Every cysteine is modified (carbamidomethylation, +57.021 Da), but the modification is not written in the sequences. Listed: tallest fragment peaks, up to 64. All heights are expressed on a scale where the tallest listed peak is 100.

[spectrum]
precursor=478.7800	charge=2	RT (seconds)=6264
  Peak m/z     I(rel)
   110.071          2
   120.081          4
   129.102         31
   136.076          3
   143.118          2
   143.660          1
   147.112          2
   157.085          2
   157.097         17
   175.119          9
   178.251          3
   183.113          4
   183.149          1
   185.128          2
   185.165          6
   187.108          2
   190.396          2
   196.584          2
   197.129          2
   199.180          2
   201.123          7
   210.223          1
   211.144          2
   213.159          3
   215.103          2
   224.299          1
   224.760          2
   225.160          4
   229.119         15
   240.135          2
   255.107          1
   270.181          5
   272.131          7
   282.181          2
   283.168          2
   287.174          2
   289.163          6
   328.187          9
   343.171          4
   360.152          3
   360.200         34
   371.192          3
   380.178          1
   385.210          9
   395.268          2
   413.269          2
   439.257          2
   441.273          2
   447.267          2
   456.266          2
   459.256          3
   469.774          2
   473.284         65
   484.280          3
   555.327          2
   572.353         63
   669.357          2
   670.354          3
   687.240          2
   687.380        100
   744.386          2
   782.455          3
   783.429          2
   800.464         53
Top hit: GVLDVIANR - 99%
Modified residues: none; Molecular formula: C41H73N13O13; Precursor error: +0.4 ppm; Bond coverage: 7 of 8; Protein's organism: Caenorhabditis elegans; Observed mass: 955.545 Da; Residues whose order the peaks leave open: G1-V2
Peak labels: 175.12 -> y1 +R | 289.16 -> y2 +N | 360.20 -> y3 +A | 473.28 -> y4 +I | 572.35 -> y5 +V | 687.38 -> y6 +D | 800.46 -> y7 +L | 157.10 -> b2 +GV | 270.18 -> b3 +L | 385.21 -> b4 +D | 484.28 -> b5 +V | 343.17 -> y3-NH3 | 555.33 -> y5-NH3 | 670.35 -> y6-NH3 | 129.10 -> a2 | 469.77 -> precursor-H2O 2+ | 185.13 -> int(IA) | 185.17 -> int(VL-CO) | 187.11 -> int(DV-CO) | 201.12 -> int(LD-CO) | 213.16 -> int(VL) | 215.10 -> int(DV) | 229.12 -> int(LD) | 328.19 -> int(VLD) | 441.27 -> int(LDVI)

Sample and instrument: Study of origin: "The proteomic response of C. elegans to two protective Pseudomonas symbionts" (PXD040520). Organism of origin: Caenorhabditis elegans. Recorded for this sample: material: whole body; genotype: wild type; treatment: Escherichia coli OP50 (control); time: 12 h post L4 (young adult); medium: peptone-free medium plates. Proteins were proteolysed with trypsin. How were the spectra acquired? On Orbitrap Fusion Lumos, using HCD.